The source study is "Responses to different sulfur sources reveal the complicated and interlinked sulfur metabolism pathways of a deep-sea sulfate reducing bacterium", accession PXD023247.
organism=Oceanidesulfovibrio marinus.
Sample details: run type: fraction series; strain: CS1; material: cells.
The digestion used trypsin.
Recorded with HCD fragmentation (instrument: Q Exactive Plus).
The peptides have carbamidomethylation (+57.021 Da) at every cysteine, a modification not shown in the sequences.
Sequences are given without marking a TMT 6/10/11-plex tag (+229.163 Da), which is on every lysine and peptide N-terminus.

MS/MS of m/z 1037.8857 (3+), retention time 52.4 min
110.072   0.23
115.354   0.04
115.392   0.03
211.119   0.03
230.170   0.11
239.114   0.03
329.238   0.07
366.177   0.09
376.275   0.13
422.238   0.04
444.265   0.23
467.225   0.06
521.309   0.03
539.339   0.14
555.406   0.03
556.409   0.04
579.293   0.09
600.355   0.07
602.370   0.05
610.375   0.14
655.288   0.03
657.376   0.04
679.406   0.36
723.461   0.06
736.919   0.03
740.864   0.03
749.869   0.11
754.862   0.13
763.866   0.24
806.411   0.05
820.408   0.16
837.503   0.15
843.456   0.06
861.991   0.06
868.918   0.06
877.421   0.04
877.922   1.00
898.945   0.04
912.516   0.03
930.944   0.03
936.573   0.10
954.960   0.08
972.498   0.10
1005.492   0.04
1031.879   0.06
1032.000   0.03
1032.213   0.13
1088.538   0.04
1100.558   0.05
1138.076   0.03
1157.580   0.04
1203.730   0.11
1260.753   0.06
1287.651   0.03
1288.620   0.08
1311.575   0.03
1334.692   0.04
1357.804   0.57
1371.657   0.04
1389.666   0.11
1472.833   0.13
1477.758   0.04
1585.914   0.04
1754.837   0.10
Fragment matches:
* 376.275 = y1 +K
* 539.339 = y2 +Y
* 610.375 = y3 +A
* 723.461 = y4 +L
* 837.503 = y5 +N
* 936.573 = y6 +V
* 1203.730 = y9 +PGL
* 602.370 = y9^2
* 1260.753 = y10 +G
* 1357.804 = y11 +P
* 679.406 = y11^2
* 1472.833 = y12 +D
* 736.919 = y12^2
* 1585.914 = y13 +L
* 861.991 = y14^2 +H
* 912.516 = y15^2 +T
* 1334.692 = y23^2
* 329.238 = b1 +V
* 444.265 = b2 +D
* 600.355 = b4 +GV
* 657.376 = b5 +G
* 843.456 = b6 +W
* 972.498 = b7 +E
* 1100.558 = b8 +Q
* 1157.580 = b9 +G
* 1288.620 = b10 +M
* 1389.666 = b11 +T
* 763.866 = b12^2 +H
* 820.408 = b13^2 +L
* 1754.837 = b14 +D
* 877.922 = b14^2
* 954.960 = b16^2 +PG
* 1032.000 = b18^2 +PG
* 1088.538 = b19^2 +L
* 1138.076 = b20^2 +V
* 1371.657 = b11-H2O
* 754.862 = b12-H2O^2
* 868.918 = b14-H2O^2
* 1031.879 = parent-H2O^3
* 1032.213 = parent-NH3^3
* 211.119 = internal TH-CO
* 239.114 = internal TH
* 366.177 = internal HLD
* 422.238 = internal PGPGL
* 467.225 = internal THLD
* 521.309 = internal PGPGLV
* 110.072 = imm. H
* 230.170 = whole tag
Candidates: {"VDGVGWEQGMTHLDPGPGLVNLAYK": "near certain"}
Molecular formula: C135[13C]8H221N33[15N]2O40S; Theoretical neutral mass: 3110.6265 Da; Bonds covered: 22 of 24